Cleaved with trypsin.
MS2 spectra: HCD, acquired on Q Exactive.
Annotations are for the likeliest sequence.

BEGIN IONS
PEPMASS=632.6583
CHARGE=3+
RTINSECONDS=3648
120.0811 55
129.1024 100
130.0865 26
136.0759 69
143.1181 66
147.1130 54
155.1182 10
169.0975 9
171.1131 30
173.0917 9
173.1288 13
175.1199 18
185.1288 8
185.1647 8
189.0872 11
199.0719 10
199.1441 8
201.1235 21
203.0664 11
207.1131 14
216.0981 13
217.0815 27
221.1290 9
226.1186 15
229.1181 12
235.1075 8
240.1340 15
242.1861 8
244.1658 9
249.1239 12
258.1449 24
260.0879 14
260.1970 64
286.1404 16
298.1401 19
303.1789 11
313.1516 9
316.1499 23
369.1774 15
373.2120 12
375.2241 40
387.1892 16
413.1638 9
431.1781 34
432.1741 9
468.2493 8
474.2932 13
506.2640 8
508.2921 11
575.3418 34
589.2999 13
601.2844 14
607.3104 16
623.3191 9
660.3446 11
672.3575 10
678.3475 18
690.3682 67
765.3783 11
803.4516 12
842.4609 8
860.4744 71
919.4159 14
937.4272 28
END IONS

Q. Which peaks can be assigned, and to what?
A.
147.11  y1
260.20  y2
375.22  y3
474.29  y4
575.34  y5
690.37  y6
803.45  y7
860.47  y8
258.14  b2
506.26  b4
607.31  b5
678.35  b6
765.38  b7
937.43  b9
129.10  y1-H2O
130.09  y1-NH3
242.19  y2-H2O
672.36  y6-H2O
842.46  y8-H2O
240.13  b2-H2O
589.30  b5-H2O
919.42  b9-H2O
143.12  internal GI-CO
171.11  internal GI
173.09  internal TA
173.13  internal TV-CO
189.09  internal DT-CO
199.07  internal DT-H2O
201.12  internal TV
203.07  internal SD
217.08  internal DT
221.13  internal TF-CO
229.12  internal ID
249.12  internal TF
260.09  internal SDG
286.14  internal GID
298.14  internal DTV-H2O
316.15  internal DTV
387.19  internal GIDT
431.18  internal DTVD
120.08  imm. F

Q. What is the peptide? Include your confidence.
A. KETFTASDGVGIDTVDLK
Chance of being right: 0.99

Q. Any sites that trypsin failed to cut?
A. 1, located after K1.

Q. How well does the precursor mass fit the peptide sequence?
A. Calculation gives m/z 632.6581, hence an error of +0.4 ppm.

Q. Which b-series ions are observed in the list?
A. b2, b4, b5, b6, b7 and b9.